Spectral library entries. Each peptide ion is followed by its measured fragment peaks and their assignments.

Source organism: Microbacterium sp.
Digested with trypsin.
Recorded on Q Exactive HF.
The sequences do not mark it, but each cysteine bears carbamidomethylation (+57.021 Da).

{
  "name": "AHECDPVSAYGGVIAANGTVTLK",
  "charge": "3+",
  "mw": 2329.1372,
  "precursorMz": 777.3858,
  "ms2": {"169.134": [16.0, "int. PV-CO"], "185.129": [19.7, "int. IA"], "185.165": [8.8, "int. VI-CO"], "186.124": 8.5, "187.145": [6.0, "int. TL-CO"], "197.129": [6.8, "int. PV"], "207.114": 6.3, "209.104": [21.7, "b2"], "213.160": [6.5, "int. VI"], "214.119": [8.3, "int. GGV"], "215.140": [3.3, "int. TL"], "216.097": 5.1, "221.092": [10.8, "int. YG"], "240.136": 3.0, "255.109": 7.2, "260.197": [12.8, "y2"], "266.150": [9.8, "int. PVS-H2O"], "270.181": [3.2, "int. GVI"], "278.114": [15.5, "int. YGG"], "284.160": [5.0, "int. PVS"], "285.157": 3.1, "338.146": [11.1, "b3"], "349.189": 8.1, "361.244": [36.4, "y3"], "377.185": [3.0, "int. YGGV"], "380.157": 3.1, "397.184": 5.6, "418.173": 3.5, "436.185": 8.1, "439.679": [3.3, "b8-H2O(2+)"], "460.313": [15.8, "y4"], "496.254": 3.3, "542.171": [7.8, "int. HECD"], "561.362": [6.7, "y5"], "595.194": [6.5, "b5-H2O"], "613.205": [47.5, "b5"], "618.382": [26.9, "y6"], "619.394": 3.0, "710.257": [11.4, "b6"], "710.389": 4.4, "732.426": [35.0, "y7"], "753.261": 6.1, "781.327": [5.5, "a7"], "786.437": [5.6, "y8-NH3"], "803.464": [71.9, "y8"], "809.328": [32.4, "b7"], "850.314": 3.0, "857.477": [6.0, "y9-NH3"], "874.500": [100.0, "y9"], "878.346": [17.7, "b8-H2O"], "896.354": [15.7, "b8"], "949.379": [24.1, "b9-H2O"], "967.396": [51.5, "b9"], "970.569": 5.7, "987.583": [72.5, "y10"], "1086.657": [6.0, "y11"], "1130.455": [18.2, "b10"], "1143.680": [10.1, "y12"], "1187.486": [8.3, "b11"], "1200.700": [19.8, "y13"], "1201.687": 16.1, "1244.501": [58.5, "b12"], "1315.573": [8.5, "a13"], "1343.572": [34.4, "b13"]}
}
Confidence: 99%